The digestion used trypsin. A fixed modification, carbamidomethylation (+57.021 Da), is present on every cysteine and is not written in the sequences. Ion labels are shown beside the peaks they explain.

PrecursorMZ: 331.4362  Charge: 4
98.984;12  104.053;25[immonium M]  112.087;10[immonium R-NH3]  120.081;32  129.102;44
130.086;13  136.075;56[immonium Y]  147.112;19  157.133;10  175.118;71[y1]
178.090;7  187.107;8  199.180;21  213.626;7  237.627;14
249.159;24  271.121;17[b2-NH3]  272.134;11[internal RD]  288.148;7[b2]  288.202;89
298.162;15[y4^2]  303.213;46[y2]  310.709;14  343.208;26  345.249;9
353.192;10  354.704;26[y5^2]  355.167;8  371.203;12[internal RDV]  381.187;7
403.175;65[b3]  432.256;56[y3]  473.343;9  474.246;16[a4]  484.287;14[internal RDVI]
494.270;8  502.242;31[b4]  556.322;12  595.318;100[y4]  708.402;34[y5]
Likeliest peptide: MRDVILYEKR
Confidence in the match: near certain
Monoisotopic mass: 1321.7176 Da
Share of listed intensity explained: 60%
Cleavages seen: 8 of 9
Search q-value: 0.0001
Residues the ladder does not order: M1-R2